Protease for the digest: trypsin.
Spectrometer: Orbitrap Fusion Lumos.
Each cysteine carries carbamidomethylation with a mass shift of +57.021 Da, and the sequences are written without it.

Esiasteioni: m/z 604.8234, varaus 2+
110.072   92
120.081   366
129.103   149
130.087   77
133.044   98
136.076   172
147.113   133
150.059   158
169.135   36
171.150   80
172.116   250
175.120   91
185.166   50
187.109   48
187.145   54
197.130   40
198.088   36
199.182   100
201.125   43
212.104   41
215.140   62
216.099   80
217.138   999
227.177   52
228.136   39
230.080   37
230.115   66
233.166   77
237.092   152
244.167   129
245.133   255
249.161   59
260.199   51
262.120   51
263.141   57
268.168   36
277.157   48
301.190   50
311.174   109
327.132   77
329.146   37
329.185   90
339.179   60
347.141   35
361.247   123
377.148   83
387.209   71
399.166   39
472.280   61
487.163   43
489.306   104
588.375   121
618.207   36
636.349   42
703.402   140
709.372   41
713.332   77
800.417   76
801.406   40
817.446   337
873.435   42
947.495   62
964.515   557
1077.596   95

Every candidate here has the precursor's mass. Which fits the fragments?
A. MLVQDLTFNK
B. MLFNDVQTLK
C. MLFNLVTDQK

B, which is MLFNDVQTLK. Ion types: b and y; matched: 5 for A, 10 for B and 6 for C.

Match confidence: 99%
Annotation:
217.138 a2
964.515 y8
120.081 immonium F
817.446 y7
245.133 b2
129.103 y1-H2O
703.402 y6
147.113 y1
361.247 y3
588.375 y5
311.174 VQT-H2O internal
489.306 y4
1077.596 y9
329.185 VQT internal
377.148 FND internal
130.087 y1-NH3
800.417 y7-NH3
230.115 QT internal
215.140 TL internal
947.495 y8-NH3
472.280 y4-NH3
187.145 TL-CO internal
262.120 FN internal
260.199 y2
212.104 QT-H2O internal
197.130 TL-H2O internal
228.136 VQ internal
329.146 NDV internal
230.080 ND internal